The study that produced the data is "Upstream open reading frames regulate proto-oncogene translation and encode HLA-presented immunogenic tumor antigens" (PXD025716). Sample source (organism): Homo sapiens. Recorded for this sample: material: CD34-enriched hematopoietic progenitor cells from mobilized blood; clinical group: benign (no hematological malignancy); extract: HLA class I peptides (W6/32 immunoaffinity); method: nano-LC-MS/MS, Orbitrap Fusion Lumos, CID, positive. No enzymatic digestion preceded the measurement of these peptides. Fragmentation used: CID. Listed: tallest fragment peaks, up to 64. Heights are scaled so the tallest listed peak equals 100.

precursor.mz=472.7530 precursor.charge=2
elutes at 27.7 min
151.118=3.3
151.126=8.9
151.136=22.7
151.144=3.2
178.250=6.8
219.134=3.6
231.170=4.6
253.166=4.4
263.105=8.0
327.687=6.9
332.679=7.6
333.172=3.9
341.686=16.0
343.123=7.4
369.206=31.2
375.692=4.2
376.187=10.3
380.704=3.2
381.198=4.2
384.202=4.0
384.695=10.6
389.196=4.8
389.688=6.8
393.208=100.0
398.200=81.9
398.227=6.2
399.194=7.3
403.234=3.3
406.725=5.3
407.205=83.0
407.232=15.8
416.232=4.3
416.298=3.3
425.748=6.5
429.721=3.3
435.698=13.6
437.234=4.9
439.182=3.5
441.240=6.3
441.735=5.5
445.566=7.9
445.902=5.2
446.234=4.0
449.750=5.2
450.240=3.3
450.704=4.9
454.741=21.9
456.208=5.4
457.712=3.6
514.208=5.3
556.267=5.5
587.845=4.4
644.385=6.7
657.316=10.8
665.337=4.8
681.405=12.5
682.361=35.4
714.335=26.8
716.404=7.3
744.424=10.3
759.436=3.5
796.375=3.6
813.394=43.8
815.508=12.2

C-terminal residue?
Leucine or isoleucine [L/I].

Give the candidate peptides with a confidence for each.
* MPRNGTGVL, probability 99%

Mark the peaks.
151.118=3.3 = unknown
151.126=8.9 = unknown
151.136=22.7 = unknown
151.144=3.2 = unknown
178.250=6.8 = unknown
219.134=3.6 = unknown
231.170=4.6 = y(2)
253.166=4.4 = unknown
263.105=8.0 = unknown
327.687=6.9 = unknown
332.679=7.6 = unknown
333.172=3.9 = unknown
341.686=16.0 = unknown
343.123=7.4 = unknown
369.206=31.2 = unknown
375.692=4.2 = unknown
376.187=10.3 = unknown
380.704=3.2 = unknown
381.198=4.2 = unknown
384.202=4.0 = unknown
384.695=10.6 = unknown
389.196=4.8 = unknown
389.688=6.8 = unknown
393.208=100.0 = unknown
398.200=81.9 = b(8)-H2O^2+
398.227=6.2 = y(8)-H2O^2+
399.194=7.3 = unknown
403.234=3.3 = unknown
406.725=5.3 = unknown
407.205=83.0 = b(8)^2+
407.232=15.8 = y(8)^2+
416.232=4.3 = unknown
416.298=3.3 = unknown
425.748=6.5 = unknown
429.721=3.3 = unknown
435.698=13.6 = unknown
437.234=4.9 = unknown
439.182=3.5 = unknown
441.240=6.3 = unknown
441.735=5.5 = unknown
445.566=7.9 = unknown
445.902=5.2 = unknown
446.234=4.0 = unknown
449.750=5.2 = unknown
450.240=3.3 = unknown
450.704=4.9 = unknown
454.741=21.9 = unknown
456.208=5.4 = unknown
457.712=3.6 = unknown
514.208=5.3 = unknown
556.267=5.5 = b(5)
587.845=4.4 = unknown
644.385=6.7 = unknown
657.316=10.8 = b(6)
665.337=4.8 = unknown
681.405=12.5 = unknown
682.361=35.4 = unknown
714.335=26.8 = b(7)
716.404=7.3 = y(7)
744.424=10.3 = unknown
759.436=3.5 = unknown
796.375=3.6 = b(8)-NH3
813.394=43.8 = unknown
815.508=12.2 = unknown

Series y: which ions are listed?
y2, y7 and y8.